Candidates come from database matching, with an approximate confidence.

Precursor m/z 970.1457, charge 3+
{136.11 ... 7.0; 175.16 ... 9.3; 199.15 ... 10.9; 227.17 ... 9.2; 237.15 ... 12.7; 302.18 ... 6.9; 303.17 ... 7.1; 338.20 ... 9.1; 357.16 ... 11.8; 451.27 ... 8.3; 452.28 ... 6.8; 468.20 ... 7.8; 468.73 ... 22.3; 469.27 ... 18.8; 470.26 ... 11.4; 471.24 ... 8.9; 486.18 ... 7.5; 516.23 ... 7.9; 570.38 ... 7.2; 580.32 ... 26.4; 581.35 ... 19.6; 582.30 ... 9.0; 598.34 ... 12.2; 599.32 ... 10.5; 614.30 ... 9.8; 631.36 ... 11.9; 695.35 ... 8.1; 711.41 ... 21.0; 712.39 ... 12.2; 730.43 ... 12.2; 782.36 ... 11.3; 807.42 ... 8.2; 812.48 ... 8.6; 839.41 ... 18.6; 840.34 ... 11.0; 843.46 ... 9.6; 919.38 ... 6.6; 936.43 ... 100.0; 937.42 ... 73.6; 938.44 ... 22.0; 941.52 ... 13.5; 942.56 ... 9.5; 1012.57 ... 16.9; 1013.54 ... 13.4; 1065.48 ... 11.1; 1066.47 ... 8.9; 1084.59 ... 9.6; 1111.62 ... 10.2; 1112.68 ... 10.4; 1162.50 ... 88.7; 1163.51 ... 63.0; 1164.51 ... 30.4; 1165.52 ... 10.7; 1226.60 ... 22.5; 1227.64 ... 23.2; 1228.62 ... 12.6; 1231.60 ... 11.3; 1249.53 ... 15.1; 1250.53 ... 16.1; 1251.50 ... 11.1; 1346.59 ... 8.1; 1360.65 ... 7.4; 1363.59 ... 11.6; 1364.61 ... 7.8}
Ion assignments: y1 +R = 175.16, y2 +Y = 338.20, y3 +L = 451.27, y4 +E = 580.32, y5 +D = 695.35, y6 +S = 782.36, y7 +G = 839.41, y8 +P = 936.43, y8++ = 468.73, y9 +E = 1065.48, y10 +P = 1162.50, y11 +S = 1249.53, y12 +N = 1363.59, b5 = 598.34, b6 +I = 711.41, b7 +T = 812.48, b8 +E = 941.52, b9 +A = 1012.57, b10 +V = 1111.62, b11 +D = 1226.60, b11++ = 614.30, y8-NH3 = 919.38, y11-H2O = 1231.60, y12-NH3 = 1346.59, b4-NH3 = 468.20, a5 = 570.38, Y immonium = 136.11, b6 13C = 712.39, y7 13C = 840.34, y8 13C = 937.42, b8 13C = 942.56, b9 13C = 1013.54, y9 13C = 1066.47, y10 13C = 1163.51, y12 13C = 1364.61
Leading candidate: KIENLITEAVDFATNSPEPGSDELYR
Est. probability: 0.99
Modified residues: none | Elemental formula: C127H198N32O46 | Monoisotopic mass: 2907.4138 Da | Bond coverage: 19 of 25 | Protein match: Pyruvate dehydrogenase E1 component subunit alpha (pdhA, Q10UV4) | Location: 312-337 | Protein's organism: Trichodesmium erythraeum

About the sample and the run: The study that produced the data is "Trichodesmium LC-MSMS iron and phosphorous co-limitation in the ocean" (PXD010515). Species sampled: Trichodesmium erythraeum IMS101. Sample details: strain: IMS101. Peptides were generated by digestion with trypsin. The data come from Orbitrap Fusion. Low-resolution MS/MS; allow 0.5 m/z on fragment masses.